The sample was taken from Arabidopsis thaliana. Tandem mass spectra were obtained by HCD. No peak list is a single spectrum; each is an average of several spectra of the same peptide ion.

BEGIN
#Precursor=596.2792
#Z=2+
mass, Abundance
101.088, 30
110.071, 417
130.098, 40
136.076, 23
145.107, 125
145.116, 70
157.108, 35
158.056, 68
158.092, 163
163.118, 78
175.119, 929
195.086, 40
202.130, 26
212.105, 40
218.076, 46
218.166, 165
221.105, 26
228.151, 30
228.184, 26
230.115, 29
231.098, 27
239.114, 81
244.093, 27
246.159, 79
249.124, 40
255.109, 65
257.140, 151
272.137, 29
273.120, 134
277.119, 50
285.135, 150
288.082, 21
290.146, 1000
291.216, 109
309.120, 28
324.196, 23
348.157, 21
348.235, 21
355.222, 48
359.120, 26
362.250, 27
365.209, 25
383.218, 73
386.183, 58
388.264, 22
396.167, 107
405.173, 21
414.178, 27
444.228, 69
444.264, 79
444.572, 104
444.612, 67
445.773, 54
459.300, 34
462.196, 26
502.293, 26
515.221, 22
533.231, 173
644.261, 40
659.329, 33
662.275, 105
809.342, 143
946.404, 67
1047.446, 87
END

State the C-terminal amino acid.
Arginine, written R.

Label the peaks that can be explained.
110.071 -> imm. H, 145.107 -> tag ion, 157.108 -> y1-H2O, 158.092 -> y1-NH3, 175.119 -> y1, 218.166 -> a1, 244.093 -> internal-AGD, 246.159 -> b1, 249.124 -> internal-FE-CO, 257.140 -> internal-HF-CO, 272.137 -> y2-H2O, 273.120 -> y2-NH3, 277.119 -> internal-FE, 285.135 -> internal-HF, 288.082 -> internal-GDD, 290.146 -> y2, 348.157 -> internal-FEA, 355.222 -> a2, 359.120 -> internal-AGDD, 365.209 -> b2-H2O, 383.218 -> b2, 396.167 -> y7-H2O++, 405.173 -> y3, 414.178 -> internal-HFE, 462.196 -> y4, 502.293 -> a3, 515.221 -> y5-H2O, 533.231 -> y5, 644.261 -> y6-H2O, 659.329 -> b4, 662.275 -> y6, 809.342 -> y7, 946.404 -> y8

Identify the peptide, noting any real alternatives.
(+144.10)-THFEAGDDR
Match confidence: very high
Could also be: none found